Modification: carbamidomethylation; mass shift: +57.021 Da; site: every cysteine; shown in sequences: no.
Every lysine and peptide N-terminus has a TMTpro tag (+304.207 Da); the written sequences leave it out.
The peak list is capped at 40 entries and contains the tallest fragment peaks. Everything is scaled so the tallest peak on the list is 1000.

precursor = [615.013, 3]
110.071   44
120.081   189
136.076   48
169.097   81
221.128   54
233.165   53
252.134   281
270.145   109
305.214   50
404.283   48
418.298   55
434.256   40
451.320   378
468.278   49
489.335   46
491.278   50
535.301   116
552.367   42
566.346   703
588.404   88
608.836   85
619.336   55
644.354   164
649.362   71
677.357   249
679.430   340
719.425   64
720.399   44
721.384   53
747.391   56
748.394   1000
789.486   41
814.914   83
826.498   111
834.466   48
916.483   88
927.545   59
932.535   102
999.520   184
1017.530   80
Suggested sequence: EGWAPATFIDK, high, 99%
Modified residues: only the fixed ones | Chemical formula: C74[13C]14H133N15[15N]4O23 | Calculated monoisotopic mass: 1842.0173 Da | From protein: SH3 and PX domain-containing protein 2B (SH3PXD2B, A1X283) | Location: 414-424 | Protein's organism: Homo sapiens | Precursor neutral mass: 1842.017 Da
Identified fragments:
mz,ion
120.08,imm F
169.10,internal AP
252.13,internal PAT-H2O
270.15,internal PAT
305.21,intact tag
434.26,b1
451.32,y1
491.28,b2
566.35,y2
649.36,a3
677.36,b3
679.43,y3
720.40,a4
748.39,b4
826.50,y4
916.48,b6
927.55,y5
999.52,b7-H2O
1017.53,b7

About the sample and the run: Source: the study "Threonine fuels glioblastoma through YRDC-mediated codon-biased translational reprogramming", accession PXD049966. Sample organism: Homo sapiens. Sample conditions: strain: GSC456; material: glioblastoma stem cells; health: glioblastoma; fraction: 04. Proteolysis: trypsin. Spectra were acquired by HCD fragmentation; the instrument was Orbitrap Fusion Lumos.